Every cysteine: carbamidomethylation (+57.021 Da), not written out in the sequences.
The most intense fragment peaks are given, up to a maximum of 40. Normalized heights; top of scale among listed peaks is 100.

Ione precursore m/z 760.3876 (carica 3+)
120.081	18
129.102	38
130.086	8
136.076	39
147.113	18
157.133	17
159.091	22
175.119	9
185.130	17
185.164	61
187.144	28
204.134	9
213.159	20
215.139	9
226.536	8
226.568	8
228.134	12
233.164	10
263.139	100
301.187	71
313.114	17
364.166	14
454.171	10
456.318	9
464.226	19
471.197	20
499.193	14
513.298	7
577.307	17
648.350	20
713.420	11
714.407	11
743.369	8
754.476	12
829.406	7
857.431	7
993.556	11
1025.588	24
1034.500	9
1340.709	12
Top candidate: VLGGLQVDEEGHLANWM[+15.9949]IPGK
Conf.: 50%
Alternative assignments: VLGGLQVDEEGHLANW[+15.9949]MIPGK (confidence 10%)
Same sequence; the site is what is uncertain.
Precursor neutral mass: 2278.141 Da
Marked peaks (first sequence):
120.081	18 ?
129.102	38 y1-H2O
130.086	8 y1-NH3
136.076	39 ?
147.113	18 y1
157.133	17 ?
159.091	22 immonium W
175.119	9 ?
185.130	17 ?
185.164	61 a2
187.144	28 ?
204.134	9 y2
213.159	20 b2
215.139	9 ?
226.536	8 ?
226.568	8 ?
228.134	12 LGG internal
233.164	10 ?
263.139	100 ?
301.187	71 y3
313.114	17 ?
364.166	14 ?
454.171	10 ?
456.318	9 ?
464.226	19 ?
471.197	20 ?
499.193	14 ?
513.298	7 ?
577.307	17 ?
648.350	20 ?
713.420	11 ?
714.407	11 ?
743.369	8 ?
754.476	12 ?
829.406	7 ?
857.431	7 ?
993.556	11 ?
1025.588	24 ?
1034.500	9 ?
1340.709	12 ?

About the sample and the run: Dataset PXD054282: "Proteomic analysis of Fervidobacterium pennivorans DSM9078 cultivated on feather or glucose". Organism(s): Fervidobacterium pennivorans DSM 9078. Protease: trypsin. Instrument of acquisition: Orbitrap Exploris 480.